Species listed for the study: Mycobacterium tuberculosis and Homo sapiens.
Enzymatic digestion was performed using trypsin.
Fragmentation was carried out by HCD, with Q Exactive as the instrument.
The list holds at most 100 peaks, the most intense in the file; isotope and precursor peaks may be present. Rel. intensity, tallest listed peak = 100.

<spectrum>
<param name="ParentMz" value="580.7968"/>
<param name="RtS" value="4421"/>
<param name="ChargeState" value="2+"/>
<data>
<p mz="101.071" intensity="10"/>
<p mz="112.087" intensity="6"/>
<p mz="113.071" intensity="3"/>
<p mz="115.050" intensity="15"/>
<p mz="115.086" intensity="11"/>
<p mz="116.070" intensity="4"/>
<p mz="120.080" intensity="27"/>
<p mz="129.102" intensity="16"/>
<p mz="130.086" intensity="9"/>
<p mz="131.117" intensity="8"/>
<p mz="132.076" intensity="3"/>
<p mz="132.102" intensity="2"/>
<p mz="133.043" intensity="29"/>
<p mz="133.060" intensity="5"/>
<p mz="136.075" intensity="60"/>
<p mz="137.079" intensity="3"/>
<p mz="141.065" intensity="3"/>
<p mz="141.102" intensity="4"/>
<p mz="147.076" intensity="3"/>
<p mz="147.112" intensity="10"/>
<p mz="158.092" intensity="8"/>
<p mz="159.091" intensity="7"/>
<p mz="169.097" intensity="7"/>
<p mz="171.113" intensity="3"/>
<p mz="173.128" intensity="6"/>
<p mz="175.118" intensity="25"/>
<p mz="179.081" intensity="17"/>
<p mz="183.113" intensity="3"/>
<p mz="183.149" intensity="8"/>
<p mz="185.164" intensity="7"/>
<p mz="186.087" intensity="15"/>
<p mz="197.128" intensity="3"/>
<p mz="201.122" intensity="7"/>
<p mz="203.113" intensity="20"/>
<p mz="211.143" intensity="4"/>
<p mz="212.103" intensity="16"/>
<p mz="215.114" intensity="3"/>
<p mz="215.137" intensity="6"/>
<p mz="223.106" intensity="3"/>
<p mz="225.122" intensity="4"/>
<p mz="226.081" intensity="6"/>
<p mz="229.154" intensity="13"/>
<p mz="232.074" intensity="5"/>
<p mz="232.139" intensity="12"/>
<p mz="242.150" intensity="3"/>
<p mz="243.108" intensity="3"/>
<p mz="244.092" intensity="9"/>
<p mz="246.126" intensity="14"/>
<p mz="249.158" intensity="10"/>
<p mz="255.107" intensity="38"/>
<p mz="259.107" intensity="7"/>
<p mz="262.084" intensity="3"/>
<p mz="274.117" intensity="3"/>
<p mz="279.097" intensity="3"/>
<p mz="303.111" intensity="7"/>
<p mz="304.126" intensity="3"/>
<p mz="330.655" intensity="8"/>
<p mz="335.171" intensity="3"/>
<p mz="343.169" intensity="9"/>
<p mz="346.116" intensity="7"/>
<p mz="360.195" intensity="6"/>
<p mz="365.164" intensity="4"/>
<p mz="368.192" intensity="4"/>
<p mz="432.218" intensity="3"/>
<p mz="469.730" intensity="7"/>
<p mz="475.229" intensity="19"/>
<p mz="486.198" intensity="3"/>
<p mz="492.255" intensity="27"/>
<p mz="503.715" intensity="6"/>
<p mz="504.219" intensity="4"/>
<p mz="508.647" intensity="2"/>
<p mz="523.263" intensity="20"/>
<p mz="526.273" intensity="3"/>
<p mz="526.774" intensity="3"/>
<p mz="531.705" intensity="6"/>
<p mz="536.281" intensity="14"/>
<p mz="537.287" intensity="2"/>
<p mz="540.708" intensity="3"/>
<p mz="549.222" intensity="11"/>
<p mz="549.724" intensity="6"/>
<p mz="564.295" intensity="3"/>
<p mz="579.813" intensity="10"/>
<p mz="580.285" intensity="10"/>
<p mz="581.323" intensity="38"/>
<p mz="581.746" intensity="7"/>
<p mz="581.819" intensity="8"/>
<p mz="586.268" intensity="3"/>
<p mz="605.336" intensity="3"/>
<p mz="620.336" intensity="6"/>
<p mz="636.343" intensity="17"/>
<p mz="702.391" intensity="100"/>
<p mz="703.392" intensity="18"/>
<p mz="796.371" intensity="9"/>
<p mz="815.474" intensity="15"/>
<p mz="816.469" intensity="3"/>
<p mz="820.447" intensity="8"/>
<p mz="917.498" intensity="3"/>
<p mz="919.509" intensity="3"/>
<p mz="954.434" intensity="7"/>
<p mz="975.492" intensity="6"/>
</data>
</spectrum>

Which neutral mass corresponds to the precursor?
First m/z − 1.00728, then × 2: 1159.579 Da.

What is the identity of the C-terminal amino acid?
The residue is arginine (R).

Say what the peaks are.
{"175.118": "y1+", "492.255": "y4+", "605.336": "y5+", "702.391": "y6+", "815.474": "y7+", "115.050": "b1+", "186.087": "b2+", "346.116": "b3+", "475.229": "y4-NH3+", "158.092": "a2+", "112.087": "R-NH3 immonium", "133.043": "C(cam) immonium", "136.075": "Y immonium", "137.079": "Y immonium isotope", "703.392": "y6+ isotope"}

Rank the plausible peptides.
[+43.0058]-AAC[+57.0215]LPLPGYR - 0.85

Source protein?
Plastin-2 (LCP1, P13796, Homo sapiens), residues 40 to 49.

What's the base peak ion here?
At m/z 702.391 the ion is y6+, which denotes the last 6 residues (PLPGYR), charge 1+.

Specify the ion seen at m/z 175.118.
The ion y1+ accounts for m/z 175.118: the last residue (R), charge 1+.